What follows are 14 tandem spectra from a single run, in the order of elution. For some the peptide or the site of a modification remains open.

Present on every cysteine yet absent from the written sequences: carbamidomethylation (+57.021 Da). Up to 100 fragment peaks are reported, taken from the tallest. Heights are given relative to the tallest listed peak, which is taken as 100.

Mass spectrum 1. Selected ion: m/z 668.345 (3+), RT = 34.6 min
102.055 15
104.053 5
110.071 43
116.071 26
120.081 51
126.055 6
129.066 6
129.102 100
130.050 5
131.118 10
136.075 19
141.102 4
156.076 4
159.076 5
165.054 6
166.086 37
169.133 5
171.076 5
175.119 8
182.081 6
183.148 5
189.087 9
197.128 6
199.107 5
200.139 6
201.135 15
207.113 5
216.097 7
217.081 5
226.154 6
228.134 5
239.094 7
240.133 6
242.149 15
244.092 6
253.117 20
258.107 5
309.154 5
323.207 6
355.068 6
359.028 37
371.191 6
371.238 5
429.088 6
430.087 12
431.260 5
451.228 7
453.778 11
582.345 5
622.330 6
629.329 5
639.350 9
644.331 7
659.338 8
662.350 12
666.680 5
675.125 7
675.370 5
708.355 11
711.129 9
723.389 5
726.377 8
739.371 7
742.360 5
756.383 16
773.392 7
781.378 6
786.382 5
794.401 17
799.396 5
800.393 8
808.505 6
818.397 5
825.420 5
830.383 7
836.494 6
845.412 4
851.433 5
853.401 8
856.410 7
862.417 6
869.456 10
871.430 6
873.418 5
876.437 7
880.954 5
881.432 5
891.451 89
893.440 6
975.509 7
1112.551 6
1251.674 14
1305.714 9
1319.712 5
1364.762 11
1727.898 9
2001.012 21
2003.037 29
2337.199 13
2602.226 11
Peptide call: LQEKQELNEPPKQSTSF [probable, 90%]
Annotated peaks:
* 102.055 = Imm-E
* 120.081 = Imm-F
* 166.086 = y1
* 242.149 = b2
* 253.117 = y2
* 323.207 = int(PPK)
* 371.191 = b3
* 756.383 = b6
* 773.392 = b13-NH3^2
* 794.401 = y7
* 825.420 = b14^2
* 869.456 = b7
* 881.432 = y15^2
* 891.451 = y8
* 1112.551 = b9

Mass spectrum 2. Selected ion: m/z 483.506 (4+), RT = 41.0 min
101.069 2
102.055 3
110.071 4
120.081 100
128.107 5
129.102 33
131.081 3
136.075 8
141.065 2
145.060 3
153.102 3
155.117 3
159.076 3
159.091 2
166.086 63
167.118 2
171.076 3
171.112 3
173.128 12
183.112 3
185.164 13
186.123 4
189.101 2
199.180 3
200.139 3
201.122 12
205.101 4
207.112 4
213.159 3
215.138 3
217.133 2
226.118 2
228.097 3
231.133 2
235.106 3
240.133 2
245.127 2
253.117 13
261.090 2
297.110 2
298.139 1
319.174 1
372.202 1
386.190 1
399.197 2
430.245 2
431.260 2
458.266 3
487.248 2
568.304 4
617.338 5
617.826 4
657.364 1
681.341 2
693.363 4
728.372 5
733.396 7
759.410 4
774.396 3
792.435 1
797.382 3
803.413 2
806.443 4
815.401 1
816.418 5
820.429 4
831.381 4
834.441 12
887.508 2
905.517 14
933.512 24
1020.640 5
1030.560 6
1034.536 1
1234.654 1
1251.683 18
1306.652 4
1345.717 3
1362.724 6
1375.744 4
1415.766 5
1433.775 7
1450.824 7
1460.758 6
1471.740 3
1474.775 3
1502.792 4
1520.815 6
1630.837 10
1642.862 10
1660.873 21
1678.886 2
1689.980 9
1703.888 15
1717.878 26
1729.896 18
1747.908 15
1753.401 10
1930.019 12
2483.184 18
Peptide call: VTDKGRYLPFGKASGTSF [secure, 99%]
Annotated peaks:
* 120.081 = Imm-F
* 131.081 = int(AS-CO)
* 136.075 = Imm-Y
* 141.065 = int(AS-H2O)
* 145.060 = int(SG)
* 159.076 = int(AS)
* 166.086 = y1
* 173.128 = a2
* 183.112 = b2-H2O
* 186.123 = int(KG)
* 200.139 = int(KA)
* 201.122 = b2
* 217.133 = int(PF-CO)
* 235.106 = y2-H2O
* 245.127 = int(PF)
* 253.117 = y2
* 298.139 = b3-H2O
* 430.245 = int(PFGK)
* 617.826 = b11^2
* 657.364 = b6
* 792.435 = a7
* 820.429 = b7
* 905.517 = a8
* 933.512 = b8
* 1030.560 = b9
* 1234.654 = b11
* 1345.717 = b12-NH3
* 1415.766 = b13-H2O
* 1433.775 = b13
* 1502.792 = b14-H2O
* 1520.815 = b14
* 1660.873 = b16-H2O
* 1678.886 = b16
* 1747.908 = b17-H2O

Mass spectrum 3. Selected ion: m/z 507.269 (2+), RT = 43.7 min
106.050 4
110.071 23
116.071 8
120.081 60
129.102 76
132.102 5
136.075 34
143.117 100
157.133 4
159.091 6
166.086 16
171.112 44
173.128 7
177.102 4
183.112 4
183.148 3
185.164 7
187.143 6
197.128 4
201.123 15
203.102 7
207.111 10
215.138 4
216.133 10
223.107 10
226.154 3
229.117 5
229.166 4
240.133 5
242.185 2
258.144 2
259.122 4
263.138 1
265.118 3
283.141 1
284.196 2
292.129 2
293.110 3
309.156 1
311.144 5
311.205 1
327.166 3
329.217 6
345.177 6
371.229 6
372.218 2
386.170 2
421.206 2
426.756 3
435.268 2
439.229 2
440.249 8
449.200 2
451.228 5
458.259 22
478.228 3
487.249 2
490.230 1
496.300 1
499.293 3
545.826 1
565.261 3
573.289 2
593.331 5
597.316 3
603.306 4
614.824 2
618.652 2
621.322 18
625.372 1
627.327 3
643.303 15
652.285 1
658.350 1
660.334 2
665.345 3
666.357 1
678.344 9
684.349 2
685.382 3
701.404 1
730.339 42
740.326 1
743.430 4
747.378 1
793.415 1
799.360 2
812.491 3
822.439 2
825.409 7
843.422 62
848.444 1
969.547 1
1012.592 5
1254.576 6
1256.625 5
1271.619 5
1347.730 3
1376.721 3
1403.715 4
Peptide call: AVLSKEYGF [probable, 90%]
Annotated peaks:
* 120.081 = Imm-F
* 136.075 = Imm-Y
* 143.117 = a2
* 166.086 = y1
* 171.112 = b2
* 173.128 = int(LS-CO)
* 183.112 = int(LS-H2O)
* 201.123 = int(LS)
* 216.133 = int(SK)
* 223.107 = y2
* 240.133 = int(KE-H2O)
* 258.144 = int(KE)
* 265.118 = int(EY-CO)
* 284.196 = b3
* 293.110 = int(EY)
* 311.205 = int(LSK-H2O)
* 327.166 = int(SKE-H2O)
* 329.217 = int(LSK)
* 345.177 = int(SKE)
* 371.229 = b4
* 386.170 = y3
* 421.206 = int(KEY)
* 458.259 = int(LSKE)
* 478.228 = int(KEYG)
* 643.303 = y5
* 730.339 = y6
* 825.409 = y7-H2O
* 843.422 = y7
* 848.444 = b8

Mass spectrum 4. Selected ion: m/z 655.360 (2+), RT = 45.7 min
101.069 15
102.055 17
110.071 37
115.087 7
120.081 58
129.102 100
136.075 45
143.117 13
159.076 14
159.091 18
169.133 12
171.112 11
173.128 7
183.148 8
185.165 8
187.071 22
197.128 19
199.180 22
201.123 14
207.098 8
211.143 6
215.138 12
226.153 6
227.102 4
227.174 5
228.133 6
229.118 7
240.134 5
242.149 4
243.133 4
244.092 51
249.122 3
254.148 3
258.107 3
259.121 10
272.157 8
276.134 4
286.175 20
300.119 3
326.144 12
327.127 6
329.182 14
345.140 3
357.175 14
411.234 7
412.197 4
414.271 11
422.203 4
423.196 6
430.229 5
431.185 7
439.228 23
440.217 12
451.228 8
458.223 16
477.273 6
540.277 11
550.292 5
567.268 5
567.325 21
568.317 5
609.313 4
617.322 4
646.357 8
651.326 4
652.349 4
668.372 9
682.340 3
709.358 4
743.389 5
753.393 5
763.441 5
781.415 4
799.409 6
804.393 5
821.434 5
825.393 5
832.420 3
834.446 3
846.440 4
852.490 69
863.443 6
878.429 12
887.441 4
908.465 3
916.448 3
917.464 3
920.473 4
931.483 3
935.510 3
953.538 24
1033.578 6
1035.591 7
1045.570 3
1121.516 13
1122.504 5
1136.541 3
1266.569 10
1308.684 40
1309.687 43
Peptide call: DAGLTPNNLKPVA [probable, 95%]
Annotated peaks:
* 159.076 = a2
* 171.112 = y2-H2O
* 187.071 = b2
* 242.149 = int(AGL)
* 244.092 = b3
* 254.148 = int(GLT-H2O)
* 272.157 = int(GLT)
* 286.175 = y3
* 326.144 = int(PNN)
* 329.182 = a4
* 357.175 = b4
* 414.271 = y4
* 430.229 = a5
* 439.228 = int(PNNL)
* 440.217 = b5-H2O
* 458.223 = b5
* 477.273 = y9^2
* 567.325 = int(PNNLK)
* 646.357 = parent-H2O^2
* 852.490 = y8
* 878.429 = b9-H2O
* 953.538 = y9

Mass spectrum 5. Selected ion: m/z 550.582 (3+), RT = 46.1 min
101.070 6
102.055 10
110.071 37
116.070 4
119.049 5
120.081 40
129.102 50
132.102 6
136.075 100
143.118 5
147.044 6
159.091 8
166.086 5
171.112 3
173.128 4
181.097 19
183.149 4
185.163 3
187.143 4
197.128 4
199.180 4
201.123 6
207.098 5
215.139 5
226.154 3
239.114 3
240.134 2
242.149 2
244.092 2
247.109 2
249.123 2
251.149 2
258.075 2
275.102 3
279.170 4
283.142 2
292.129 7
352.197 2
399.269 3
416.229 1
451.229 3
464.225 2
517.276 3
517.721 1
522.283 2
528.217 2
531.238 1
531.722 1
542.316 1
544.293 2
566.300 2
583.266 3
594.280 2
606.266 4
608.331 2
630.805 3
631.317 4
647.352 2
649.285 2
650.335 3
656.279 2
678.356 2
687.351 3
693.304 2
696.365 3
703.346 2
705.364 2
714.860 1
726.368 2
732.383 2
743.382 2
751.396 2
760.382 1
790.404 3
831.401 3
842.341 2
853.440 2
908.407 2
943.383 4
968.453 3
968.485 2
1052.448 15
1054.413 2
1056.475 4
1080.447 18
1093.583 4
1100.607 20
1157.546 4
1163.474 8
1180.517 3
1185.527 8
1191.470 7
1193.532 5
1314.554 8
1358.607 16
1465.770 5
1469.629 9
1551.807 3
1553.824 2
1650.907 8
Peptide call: YQGDAFHQADTHIF [secure, 98%]
Annotated peaks:
* 101.070 = Imm-Q
* 110.071 = Imm-H
* 120.081 = Imm-F
* 136.075 = Imm-Y
* 166.086 = y1
* 244.092 = int(GDA)
* 275.102 = b2-NH3
* 279.170 = y2
* 292.129 = b2
* 352.197 = int(THI)
* 416.229 = y3
* 517.276 = y4
* 703.346 = y6
* 831.401 = y7
* 968.453 = y8
* 1358.607 = y12
* 1469.629 = y13-NH3

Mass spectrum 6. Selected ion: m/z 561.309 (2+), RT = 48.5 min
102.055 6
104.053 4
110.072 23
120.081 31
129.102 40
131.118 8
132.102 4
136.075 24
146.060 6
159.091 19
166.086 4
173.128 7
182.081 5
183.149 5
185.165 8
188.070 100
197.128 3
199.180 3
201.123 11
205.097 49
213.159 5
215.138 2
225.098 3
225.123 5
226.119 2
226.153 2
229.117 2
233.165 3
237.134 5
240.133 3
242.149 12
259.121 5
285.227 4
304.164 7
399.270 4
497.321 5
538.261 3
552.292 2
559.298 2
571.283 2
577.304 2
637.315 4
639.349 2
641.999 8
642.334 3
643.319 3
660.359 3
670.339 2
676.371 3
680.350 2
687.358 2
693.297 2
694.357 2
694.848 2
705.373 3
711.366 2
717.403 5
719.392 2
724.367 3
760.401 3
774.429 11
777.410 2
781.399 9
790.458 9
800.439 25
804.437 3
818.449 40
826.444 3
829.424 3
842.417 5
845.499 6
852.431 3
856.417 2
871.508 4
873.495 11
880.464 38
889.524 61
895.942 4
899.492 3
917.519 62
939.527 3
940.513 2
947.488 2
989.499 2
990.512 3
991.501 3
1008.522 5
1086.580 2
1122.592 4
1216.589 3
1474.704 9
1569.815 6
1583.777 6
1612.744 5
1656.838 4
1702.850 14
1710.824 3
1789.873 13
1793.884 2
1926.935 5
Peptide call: LQVRYGTVW [secure, 98%]
Annotated peaks:
* 136.075 = Imm-Y
* 159.091 = Imm-W
* 205.097 = y1
* 225.123 = b2-NH3
* 242.149 = b2
* 304.164 = y2
* 497.321 = b4
* 717.403 = b6
* 781.399 = y6
* 790.458 = a7
* 800.439 = b7-H2O
* 818.449 = b7
* 880.464 = y7
* 889.524 = a8
* 917.519 = b8
* 990.512 = y8-H2O
* 991.501 = y8-NH3
* 1008.522 = y8

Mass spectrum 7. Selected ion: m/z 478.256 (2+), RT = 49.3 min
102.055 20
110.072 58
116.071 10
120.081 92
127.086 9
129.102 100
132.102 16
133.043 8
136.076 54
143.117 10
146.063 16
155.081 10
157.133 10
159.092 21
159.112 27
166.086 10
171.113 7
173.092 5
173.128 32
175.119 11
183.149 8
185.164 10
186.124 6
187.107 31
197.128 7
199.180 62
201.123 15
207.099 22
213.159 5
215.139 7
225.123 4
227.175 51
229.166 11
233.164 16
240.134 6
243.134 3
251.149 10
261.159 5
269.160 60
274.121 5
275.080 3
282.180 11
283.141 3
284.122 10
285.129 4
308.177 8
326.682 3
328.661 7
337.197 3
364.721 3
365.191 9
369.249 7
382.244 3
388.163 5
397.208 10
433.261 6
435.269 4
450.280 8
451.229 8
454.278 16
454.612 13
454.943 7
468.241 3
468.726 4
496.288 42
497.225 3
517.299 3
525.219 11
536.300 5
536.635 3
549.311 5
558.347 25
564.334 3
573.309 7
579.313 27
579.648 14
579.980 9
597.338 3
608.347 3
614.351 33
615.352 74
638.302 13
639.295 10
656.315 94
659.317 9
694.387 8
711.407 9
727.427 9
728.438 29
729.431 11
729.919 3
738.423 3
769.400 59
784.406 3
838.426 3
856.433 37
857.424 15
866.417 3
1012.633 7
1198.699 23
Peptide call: VSICGGIHL [secure, 99%]
Annotated peaks:
* 110.072 = Imm-H
* 132.102 = y1
* 133.043 = Imm-C(cam)
* 159.112 = a2
* 187.107 = b2
* 251.149 = y2-H2O
* 269.160 = y2
* 275.080 = int(CGG)
* 282.180 = b3-H2O
* 328.661 = y6^2
* 365.191 = int(GGIH)
* 382.244 = y3
* 388.163 = int(ICGG)
* 496.288 = y5
* 656.315 = y6
* 769.400 = y7
* 838.426 = y8-H2O
* 856.433 = y8

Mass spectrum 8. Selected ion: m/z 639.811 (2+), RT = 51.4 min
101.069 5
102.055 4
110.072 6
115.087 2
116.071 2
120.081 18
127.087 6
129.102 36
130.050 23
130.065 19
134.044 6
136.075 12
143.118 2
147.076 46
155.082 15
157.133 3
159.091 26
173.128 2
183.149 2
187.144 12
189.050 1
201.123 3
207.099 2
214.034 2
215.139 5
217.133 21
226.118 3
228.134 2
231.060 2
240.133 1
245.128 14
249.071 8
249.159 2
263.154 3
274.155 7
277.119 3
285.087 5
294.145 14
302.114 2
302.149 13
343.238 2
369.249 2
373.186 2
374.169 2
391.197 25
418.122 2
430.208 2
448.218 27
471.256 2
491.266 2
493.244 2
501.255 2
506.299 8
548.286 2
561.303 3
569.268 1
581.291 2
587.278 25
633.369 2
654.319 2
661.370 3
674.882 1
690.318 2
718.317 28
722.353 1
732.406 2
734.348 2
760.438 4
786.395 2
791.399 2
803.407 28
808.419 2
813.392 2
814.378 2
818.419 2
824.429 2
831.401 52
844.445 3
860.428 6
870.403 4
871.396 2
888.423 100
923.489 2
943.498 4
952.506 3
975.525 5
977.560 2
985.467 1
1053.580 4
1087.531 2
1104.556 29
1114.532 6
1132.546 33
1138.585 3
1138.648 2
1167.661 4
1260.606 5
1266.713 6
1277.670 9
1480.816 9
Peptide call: RVSEDMLGPFQ [secure, 98%]
Annotated peaks:
* 101.069 = Imm-Q
* 102.055 = Imm-E
* 120.081 = Imm-F
* 127.087 = int(GP-CO)
* 130.050 = y1-NH3
* 147.076 = y1
* 155.082 = int(GP)
* 217.133 = int(PF-CO)
* 245.128 = int(PF)
* 277.119 = y2-NH3
* 294.145 = y2
* 302.149 = int(GPF)
* 373.186 = y3-H2O
* 374.169 = y3-NH3
* 391.197 = y3
* 430.208 = y4-H2O
* 448.218 = y4
* 493.244 = b9^2
* 561.303 = y5
* 569.268 = b5-H2O
* 587.278 = b5
* 690.318 = a6
* 718.317 = b6
* 803.407 = a7
* 813.392 = b7-H2O
* 814.378 = b7-NH3
* 831.401 = b7
* 860.428 = a8
* 871.396 = b8-NH3
* 888.423 = b8
* 985.467 = b9
* 1104.556 = a10
* 1114.532 = b10-H2O
* 1132.546 = b10

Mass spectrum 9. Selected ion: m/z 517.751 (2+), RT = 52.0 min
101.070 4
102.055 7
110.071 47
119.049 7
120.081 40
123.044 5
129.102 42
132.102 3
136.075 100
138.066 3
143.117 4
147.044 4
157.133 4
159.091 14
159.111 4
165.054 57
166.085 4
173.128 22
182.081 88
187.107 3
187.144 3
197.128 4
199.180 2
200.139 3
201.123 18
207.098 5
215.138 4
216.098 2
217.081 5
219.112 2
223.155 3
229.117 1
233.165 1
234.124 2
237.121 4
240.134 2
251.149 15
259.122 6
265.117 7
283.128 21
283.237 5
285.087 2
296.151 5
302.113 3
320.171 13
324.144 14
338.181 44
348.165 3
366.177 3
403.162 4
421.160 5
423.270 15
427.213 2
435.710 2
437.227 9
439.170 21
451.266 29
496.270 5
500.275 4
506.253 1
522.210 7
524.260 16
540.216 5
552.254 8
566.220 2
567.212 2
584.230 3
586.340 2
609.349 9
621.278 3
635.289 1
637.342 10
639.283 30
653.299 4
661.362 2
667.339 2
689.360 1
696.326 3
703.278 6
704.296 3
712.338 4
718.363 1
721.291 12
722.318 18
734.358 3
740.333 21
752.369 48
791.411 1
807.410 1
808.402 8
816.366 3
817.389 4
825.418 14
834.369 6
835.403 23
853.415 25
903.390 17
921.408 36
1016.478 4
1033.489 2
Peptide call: ISLHWDTY [secure, 98%]
Annotated peaks:
* 110.071 = Imm-H
* 136.075 = Imm-Y
* 159.091 = Imm-W
* 173.128 = a2
* 182.081 = y1
* 201.123 = b2
* 217.081 = int(DT)
* 223.155 = int(LH-CO)
* 251.149 = int(LH)
* 265.117 = y2-H2O
* 283.128 = y2
* 296.151 = int(HW-CO)
* 302.113 = int(WD)
* 320.171 = int(SLH-H2O)
* 324.144 = int(HW)
* 338.181 = int(SLH)
* 403.162 = int(WDT)
* 423.270 = a4
* 427.213 = b7^2
* 437.227 = int(LHW)
* 439.170 = int(HWD)
* 451.266 = b4
* 524.260 = int(SLHW)
* 540.216 = int(HWDT)
* 552.254 = int(LHWD)
* 566.220 = y4-H2O
* 584.230 = y4
* 609.349 = a5
* 637.342 = b5
* 703.278 = y5-H2O
* 721.291 = y5
* 734.358 = b6-H2O
* 752.369 = b6
* 816.366 = y6-H2O
* 825.418 = a7
* 834.369 = y6
* 835.403 = b7-H2O
* 853.415 = b7
* 903.390 = y7-H2O
* 921.408 = y7

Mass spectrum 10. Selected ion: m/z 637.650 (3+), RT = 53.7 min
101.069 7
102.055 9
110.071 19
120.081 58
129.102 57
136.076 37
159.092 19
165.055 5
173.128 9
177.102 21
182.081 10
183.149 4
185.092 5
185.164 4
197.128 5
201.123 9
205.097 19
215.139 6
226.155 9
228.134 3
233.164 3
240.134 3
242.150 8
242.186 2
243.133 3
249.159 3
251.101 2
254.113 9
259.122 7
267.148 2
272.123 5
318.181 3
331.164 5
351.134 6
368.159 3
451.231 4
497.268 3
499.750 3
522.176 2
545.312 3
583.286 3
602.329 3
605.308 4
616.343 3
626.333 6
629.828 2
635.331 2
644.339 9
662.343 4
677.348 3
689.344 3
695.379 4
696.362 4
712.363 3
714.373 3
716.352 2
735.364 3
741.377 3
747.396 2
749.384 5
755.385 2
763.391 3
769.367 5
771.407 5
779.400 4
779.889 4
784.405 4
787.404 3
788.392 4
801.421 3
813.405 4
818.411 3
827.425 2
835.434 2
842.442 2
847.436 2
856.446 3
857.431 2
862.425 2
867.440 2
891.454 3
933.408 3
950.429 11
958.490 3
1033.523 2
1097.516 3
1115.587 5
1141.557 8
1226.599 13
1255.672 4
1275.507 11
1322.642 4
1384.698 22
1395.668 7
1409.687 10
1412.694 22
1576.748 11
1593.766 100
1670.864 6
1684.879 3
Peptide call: GFIPSSPKFPKDNQWY [probable, 95%]
Annotated peaks:
* 101.069 = Imm-Q
* 120.081 = Imm-F
* 136.076 = Imm-Y
* 159.092 = Imm-W
* 177.102 = a2
* 182.081 = y1
* 185.092 = int(PS)
* 205.097 = b2
* 226.155 = int(PK)
* 254.113 = int(PSS-H2O)
* 272.123 = int(PSS)
* 318.181 = b3
* 368.159 = y2
* 497.268 = int(PSSPK)
* 583.286 = int(PKDNQ)
* 644.339 = int(PSSPKF)
* 763.391 = b14-H2O^2
* 769.367 = int(PKDNQW)
* 788.392 = y13-H2O^2
* 933.408 = y7-NH3
* 950.429 = y7
* 1097.516 = y8
* 1322.642 = y10
* 1409.687 = y11
* 1576.748 = y13-NH3
* 1593.766 = y13

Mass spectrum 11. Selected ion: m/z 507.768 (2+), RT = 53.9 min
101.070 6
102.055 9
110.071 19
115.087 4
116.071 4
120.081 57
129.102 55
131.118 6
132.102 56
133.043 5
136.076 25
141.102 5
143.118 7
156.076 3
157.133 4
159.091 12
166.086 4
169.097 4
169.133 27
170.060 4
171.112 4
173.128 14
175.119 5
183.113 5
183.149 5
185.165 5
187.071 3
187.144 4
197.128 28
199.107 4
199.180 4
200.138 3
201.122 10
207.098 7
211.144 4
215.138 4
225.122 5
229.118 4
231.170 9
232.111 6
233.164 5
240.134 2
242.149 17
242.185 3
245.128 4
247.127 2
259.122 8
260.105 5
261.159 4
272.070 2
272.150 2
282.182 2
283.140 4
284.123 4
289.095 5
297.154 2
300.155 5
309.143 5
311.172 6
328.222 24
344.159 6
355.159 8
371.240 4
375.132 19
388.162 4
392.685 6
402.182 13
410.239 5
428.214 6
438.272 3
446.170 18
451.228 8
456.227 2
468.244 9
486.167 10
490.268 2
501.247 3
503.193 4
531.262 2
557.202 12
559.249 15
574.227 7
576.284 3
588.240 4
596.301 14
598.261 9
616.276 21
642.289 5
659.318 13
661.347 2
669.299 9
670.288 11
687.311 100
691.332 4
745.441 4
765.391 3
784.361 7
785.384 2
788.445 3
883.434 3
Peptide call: LQCVDAPVL [secure, 98%]
Annotated peaks:
* 101.070 = Imm-Q
* 132.102 = y1
* 133.043 = Imm-C(cam)
* 225.122 = b2-NH3
* 231.170 = y2
* 242.149 = b2
* 284.123 = int(DAP)
* 328.222 = y3
* 375.132 = int(CVD)
* 388.162 = int(QCV)
* 402.182 = b3
* 446.170 = int(CVDA)
* 501.247 = b4
* 503.193 = int(QCVD)
* 598.261 = b5-H2O
* 616.276 = b5
* 659.318 = a6
* 669.299 = b6-H2O
* 670.288 = b6-NH3
* 687.311 = b6
* 784.361 = b7
* 883.434 = b8

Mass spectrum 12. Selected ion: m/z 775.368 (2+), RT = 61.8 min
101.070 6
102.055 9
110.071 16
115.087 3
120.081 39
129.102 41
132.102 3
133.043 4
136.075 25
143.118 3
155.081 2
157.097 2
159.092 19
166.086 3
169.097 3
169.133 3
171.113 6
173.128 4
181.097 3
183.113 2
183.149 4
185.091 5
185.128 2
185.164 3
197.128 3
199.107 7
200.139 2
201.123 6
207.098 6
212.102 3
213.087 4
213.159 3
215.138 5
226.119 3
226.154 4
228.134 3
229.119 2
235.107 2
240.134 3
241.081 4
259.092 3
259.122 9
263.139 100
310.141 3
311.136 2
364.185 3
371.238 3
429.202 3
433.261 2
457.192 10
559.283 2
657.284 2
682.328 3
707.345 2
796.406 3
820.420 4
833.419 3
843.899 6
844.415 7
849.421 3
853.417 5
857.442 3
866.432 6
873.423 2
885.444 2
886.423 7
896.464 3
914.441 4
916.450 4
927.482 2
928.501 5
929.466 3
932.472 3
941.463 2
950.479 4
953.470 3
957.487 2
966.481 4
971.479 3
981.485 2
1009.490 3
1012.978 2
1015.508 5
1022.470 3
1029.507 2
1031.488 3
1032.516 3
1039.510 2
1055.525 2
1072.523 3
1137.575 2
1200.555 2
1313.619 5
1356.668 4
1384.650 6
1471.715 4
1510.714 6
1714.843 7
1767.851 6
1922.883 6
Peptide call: no peptide assigned

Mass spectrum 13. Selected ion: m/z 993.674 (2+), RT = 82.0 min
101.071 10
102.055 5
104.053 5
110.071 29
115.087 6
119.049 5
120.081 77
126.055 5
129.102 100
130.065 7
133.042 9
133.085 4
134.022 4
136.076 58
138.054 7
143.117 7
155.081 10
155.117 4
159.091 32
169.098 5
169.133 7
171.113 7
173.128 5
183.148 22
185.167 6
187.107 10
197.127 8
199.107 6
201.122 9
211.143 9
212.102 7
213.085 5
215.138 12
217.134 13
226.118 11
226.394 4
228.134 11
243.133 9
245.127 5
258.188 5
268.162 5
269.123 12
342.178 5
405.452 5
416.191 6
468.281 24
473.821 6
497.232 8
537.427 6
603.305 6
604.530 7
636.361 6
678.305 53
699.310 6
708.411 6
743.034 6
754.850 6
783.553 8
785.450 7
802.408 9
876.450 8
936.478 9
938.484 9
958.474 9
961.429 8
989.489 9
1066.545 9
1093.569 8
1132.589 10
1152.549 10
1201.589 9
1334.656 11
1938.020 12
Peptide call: none found

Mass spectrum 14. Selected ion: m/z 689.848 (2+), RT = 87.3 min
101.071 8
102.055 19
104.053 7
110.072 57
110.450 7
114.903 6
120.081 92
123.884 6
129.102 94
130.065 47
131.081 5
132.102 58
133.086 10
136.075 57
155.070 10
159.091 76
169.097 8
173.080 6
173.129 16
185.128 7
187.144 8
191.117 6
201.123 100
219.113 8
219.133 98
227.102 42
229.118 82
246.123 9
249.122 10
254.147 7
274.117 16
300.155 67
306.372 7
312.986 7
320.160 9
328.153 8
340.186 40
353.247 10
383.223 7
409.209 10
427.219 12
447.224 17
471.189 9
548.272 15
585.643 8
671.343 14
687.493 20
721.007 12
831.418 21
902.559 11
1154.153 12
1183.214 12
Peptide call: DLAFTPEISWSL [probable, 95%]
Annotated peaks:
* 102.055 = Imm-E
* 120.081 = Imm-F
* 132.102 = y1
* 159.091 = Imm-W
* 185.128 = int(LA)
* 191.117 = int(AF-CO)
* 201.123 = a2
* 219.113 = int(AF)
* 219.133 = y2
* 227.102 = int(PE)
* 229.118 = b2
* 246.123 = int(SW-CO)
* 249.122 = int(FT)
* 274.117 = int(SW)
* 300.155 = b3
* 320.160 = int(AFT)
* 328.153 = int(TPE)
* 340.186 = int(PEI)
* 427.219 = int(PEIS)
* 447.224 = b4
* 548.272 = b5
* 831.418 = y7

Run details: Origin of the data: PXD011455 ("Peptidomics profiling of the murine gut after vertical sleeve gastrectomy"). The sample originates from Mus musculus. The study asks whether raised plasma GLP-1 and PYY after bariatric surgery come from changes in gut hormone production. Peptides were profiled in stomach, intestinal regions and pancreas of mice after vertical sleeve gastrectomy or sham surgery. Recorded for this sample: extract: 80% acetonitrile supernatant, HLB solid phase extraction, reduced and alkylated peptides. The peptides were measured without protease digestion. Instrument: Q Exactive.